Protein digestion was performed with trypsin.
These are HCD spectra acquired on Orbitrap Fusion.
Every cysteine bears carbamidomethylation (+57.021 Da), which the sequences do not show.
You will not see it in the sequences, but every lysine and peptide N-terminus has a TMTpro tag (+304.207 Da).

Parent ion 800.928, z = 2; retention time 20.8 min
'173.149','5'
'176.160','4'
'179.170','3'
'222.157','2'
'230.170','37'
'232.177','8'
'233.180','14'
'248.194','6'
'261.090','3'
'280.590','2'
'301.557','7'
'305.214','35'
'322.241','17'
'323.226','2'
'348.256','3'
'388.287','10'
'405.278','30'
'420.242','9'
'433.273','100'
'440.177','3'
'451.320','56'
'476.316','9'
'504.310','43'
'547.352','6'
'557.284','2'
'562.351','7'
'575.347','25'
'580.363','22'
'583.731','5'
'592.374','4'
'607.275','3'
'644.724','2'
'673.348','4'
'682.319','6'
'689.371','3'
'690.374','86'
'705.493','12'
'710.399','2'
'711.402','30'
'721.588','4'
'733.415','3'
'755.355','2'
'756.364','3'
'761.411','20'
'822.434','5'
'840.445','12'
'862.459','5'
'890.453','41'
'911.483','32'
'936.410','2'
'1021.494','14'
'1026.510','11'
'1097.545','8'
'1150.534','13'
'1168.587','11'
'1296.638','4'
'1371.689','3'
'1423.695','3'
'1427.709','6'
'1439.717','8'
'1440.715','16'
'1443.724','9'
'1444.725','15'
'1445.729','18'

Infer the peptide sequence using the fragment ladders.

The neutral mass is 1599.841 Da for the 2+ precursor at m/z 800.928.

Start at 19.018 (water plus a proton) and follow the y series from the C-terminus:
y1 451.320: +432.302 = K(+304.21)
y2 580.363: +129.043 = E
y3 711.402: +131.039 = M
y4 840.445: +129.043 = E
y5 911.483: +71.038 = A
y6 1026.510: +115.027 = D
y7 1097.545: +71.035 = A
y8 1168.587: +71.042 = A
Gap from the last y ion to MH+: 432.26 = Q with the terminal +304.21

With a proton (1.007) as the starting point, the b ladder from the N-terminus reads:
b1 433.273: +432.266 = Q with the terminal +304.21
b2 504.310: +71.037 = A
b3 575.347: +71.037 = A
b4 690.374: +115.027 = D
b5 761.411: +71.037 = A
b6 890.453: +129.042 = E
b7 1021.494: +131.041 = M
b8 1150.534: +129.040 = E
The gap from the last b ion to the whole peptide (MH+, less water) is 432.30, which corresponds to K(+304.21)

The peptide comes out as QAADAEMEK, calculated mass 1599.842 Da.

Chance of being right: 0.99
Labelled peaks: {"y_1+ +K": 451.320, "y_2+ +E": 580.363, "y_3+ +M": 711.402, "y_4+ +E": 840.445, "y_5+ +A": 911.483, "y_6+ +D": 1026.510, "y_7+ +A": 1097.545, "y_8+ +A": 1168.587, "b_1+ +Q": 433.273, "b_2+ +A": 504.310, "b_3+ +A": 575.347, "b_4+ +D": 690.374, "b_5+ +A": 761.411, "b_6+ +E": 890.453, "b_7+ +M": 1021.494, "b_8+ +E": 1150.534, "y_2-H2O+": 562.351, "y_4-H2O+": 822.434, "b_4-NH3+": 673.348, "a_1+": 405.278, "a_2+": 476.316, "a_3+": 547.352, "a_5+": 733.415, "a_6+": 862.459, "internal EM": 261.090, "intact tag": 305.214}